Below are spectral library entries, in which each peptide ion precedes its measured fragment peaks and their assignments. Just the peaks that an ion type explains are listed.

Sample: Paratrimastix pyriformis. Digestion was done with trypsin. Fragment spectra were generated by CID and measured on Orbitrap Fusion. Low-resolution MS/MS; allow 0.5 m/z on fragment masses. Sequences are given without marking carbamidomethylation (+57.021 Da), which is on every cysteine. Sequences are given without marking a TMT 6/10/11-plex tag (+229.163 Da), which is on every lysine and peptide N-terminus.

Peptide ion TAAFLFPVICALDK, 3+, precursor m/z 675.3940
376.32	52	y1
377.30	2	y1 13C
473.28	24	b3
489.23	14	b7^2+
491.28	88	y2
492.20	7	y2 13C
538.86	31	b8^2+
572.93	30	y8^2+
586.27	12	y3-H2O or b9-H2O^2+
595.38	72	b9^2+
604.34	40	y3
605.53	8	y3 13C
620.32	5	b4
657.34	11	y4-H2O
658.16	4	y4-H2O 13C
710.83	66	b11^2+
733.26	22	b5
767.53	100	b12^2+
824.75	37	b13^2+
835.50	24	y5
880.66	97	b6
948.57	10	y6
1076.70	17	b8
1077.57	3	b8 13C
1144.83	4	y8
1189.79	18	b9
1190.71	3	b9 13C
Match confidence: 0.99